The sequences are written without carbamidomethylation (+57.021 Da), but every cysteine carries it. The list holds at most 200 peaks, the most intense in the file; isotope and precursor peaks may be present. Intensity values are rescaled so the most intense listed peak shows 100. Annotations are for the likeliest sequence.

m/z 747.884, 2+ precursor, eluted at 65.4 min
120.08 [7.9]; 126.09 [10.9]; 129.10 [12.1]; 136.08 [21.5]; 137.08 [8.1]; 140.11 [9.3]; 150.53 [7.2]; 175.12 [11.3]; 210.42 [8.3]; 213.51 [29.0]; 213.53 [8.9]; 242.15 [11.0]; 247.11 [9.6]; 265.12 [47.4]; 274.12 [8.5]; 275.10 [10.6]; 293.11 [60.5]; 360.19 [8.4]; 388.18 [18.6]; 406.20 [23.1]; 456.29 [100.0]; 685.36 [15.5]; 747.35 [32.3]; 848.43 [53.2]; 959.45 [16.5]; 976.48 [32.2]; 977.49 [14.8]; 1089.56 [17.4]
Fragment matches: 175.12 [y1]; 456.29 [y3]; 685.36 [y5]; 848.43 [y6]; 976.48 [y7]; 1089.56 [y8]; 293.11 [b2]; 406.20 [b3]; 959.45 [y7-NH3]; 275.10 [b2-H2O]; 388.18 [b3-H2O]; 265.12 [a2]; 242.15 [LQ internal]; 136.08 [immonium Y]; 977.49 [y7 isotope]
Match: EYLLQYNDPK[Propionyl]R
Confidence: fairly confident
Elemental formula: C68H103N17O21; Calculated mass: 1493.7514 Da; Intensity explained: 74%; Backbone bonds with an ion: 7 of 10; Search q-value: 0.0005; Stretches of unproven order: E1-Y2, N7-D8, P9-K10

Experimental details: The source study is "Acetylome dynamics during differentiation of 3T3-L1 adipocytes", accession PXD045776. Species sampled: Mus musculus. For digestion, trypsin was used. Source instrument: Q Exactive HF.